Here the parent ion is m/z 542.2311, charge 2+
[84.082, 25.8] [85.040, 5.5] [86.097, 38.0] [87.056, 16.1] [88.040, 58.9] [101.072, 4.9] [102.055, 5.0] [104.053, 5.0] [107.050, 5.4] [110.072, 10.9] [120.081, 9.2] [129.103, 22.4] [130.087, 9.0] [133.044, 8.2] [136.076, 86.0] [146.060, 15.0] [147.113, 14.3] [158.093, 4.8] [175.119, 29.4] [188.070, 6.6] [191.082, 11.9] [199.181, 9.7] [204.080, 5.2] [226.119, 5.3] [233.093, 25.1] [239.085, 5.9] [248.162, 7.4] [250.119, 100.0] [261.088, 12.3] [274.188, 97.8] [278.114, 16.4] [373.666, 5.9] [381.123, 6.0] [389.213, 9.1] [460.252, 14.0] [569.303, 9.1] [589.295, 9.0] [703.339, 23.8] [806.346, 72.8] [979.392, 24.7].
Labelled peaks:
a1: 87.056
imm. D: 88.040
imm. E: 102.055
imm. Y: 136.076
y1-17: 158.093
y1: 175.119
a2: 250.119
b2-17: 261.088
y2: 274.188
b2: 278.114
b3: 381.123
y3: 389.213
y4: 460.252
y5: 589.295
y6: 703.339
y7: 806.346
Possible sequences:
1. NYCNEADVR (99%)
Elemental formula: C43H66N14O17S | Calculated monoisotopic mass: 1082.4451 Da | Bond coverage: 7 of 8 | Neutral mass: 1082.448 Da

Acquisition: The protease here was trypsin. Precursor fragmentation: HCD.